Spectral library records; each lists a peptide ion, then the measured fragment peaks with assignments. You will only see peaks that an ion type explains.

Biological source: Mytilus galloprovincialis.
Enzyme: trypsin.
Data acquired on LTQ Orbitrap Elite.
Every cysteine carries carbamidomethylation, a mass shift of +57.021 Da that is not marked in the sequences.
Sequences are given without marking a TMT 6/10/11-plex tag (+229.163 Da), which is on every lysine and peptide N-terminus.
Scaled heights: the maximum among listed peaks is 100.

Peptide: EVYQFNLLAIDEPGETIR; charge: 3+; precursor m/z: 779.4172
[101.071] 13 imm(Q)
[120.081] 53 imm(F)
[136.076] 19 imm(Y)
[230.170] 27 whole tag
[430.286] 17 a2
[458.281] 69 b2
[621.345] 100 b3
[672.366] 64 y6
[749.403] 77 b4
[801.408] 44 y7
[896.469] 30 b5
[916.433] 51 y8
[1010.505] 51 b6
[1100.558] 29 y10
Confidence: high

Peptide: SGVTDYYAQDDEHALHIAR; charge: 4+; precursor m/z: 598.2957
[101.070] 2 imm(Q)
[110.071] 18 imm(H)
[136.076] 100 imm(Y)
[175.119] 11 y1
[200.103] 3 int(AQ)
[209.104] 3 int(HA)
[217.082] 3 int(TD)
[223.156] 4 int(LH-28)
[230.171] 8 whole tag
[246.156] 7 y2
[251.151] 6 int(LH)
[267.109] 3 int(EH)
[317.203] 4 b1
[322.188] 6 int(HAL)
[359.241] 7 y3
[374.224] 18 b2
[473.292] 18 b3
[479.273] 3 y4-17
[496.299] 14 y4
[497.163] 2 int(DDEH)
[556.329] 5 b4-18
[574.340] 7 b4
[609.383] 13 y5
[663.392] 2 y6-17
[671.360] 3 b5-18
[680.420] 23 y6
[689.367] 72 b5
[817.480] 15 y7
[824.436] 6 a6
[852.431] 11 b6
[946.518] 4 y8
[1061.551] 5 y9
[1176.577] 9 y10
[1287.611] 4 y11-17
Confidence: high

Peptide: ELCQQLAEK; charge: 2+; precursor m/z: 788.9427
[230.170] 100 whole tag
[331.218] 19 a1
[359.213] 38 b1
[376.276] 33 y1
[444.301] 5 a2
[472.297] 18 b2
[505.317] 11 y2
[576.353] 12 y3
[604.330] 6 a3
[632.324] 13 b3
[689.435] 9 y4
[732.386] 12 a4
[760.381] 11 b4
[800.468] 8 y5-17
[817.489] 7 y5
[888.446] 25 b5
[1072.554] 7 b7
Confidence: high

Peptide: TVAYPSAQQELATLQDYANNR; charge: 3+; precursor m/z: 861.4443
[101.071] 6 imm(Q)
[136.076] 23 imm(Y)
[167.082] 7 int(PS-18)
[175.120] 8 y1
[185.093] 7 int(PS)
[230.171] 15 whole tag
[240.099] 5 int(QE-18)
[242.151] 6 int(LQ)
[244.094] 7 int(QD)
[257.126] 5 int(QQ)
[258.110] 12 int(QE)
[289.164] 6 y2
[331.219] 5 b1
[384.191] 9 int(PSAQ)
[402.294] 5 a2
[430.286] 14 b2
[473.327] 5 a3
[501.326] 48 b3
[636.394] 13 a4
[637.309] 23 y5
[664.390] 100 b4
[752.334] 11 y6
[830.456] 7 b6-18
[848.473] 18 b6
[880.395] 11 y7
[919.514] 10 b7
[993.473] 9 y8
[1047.562] 10 b8
[1094.516] 8 y9
[1165.558] 14 y10
[1278.649] 11 y11
Confidence: fairly high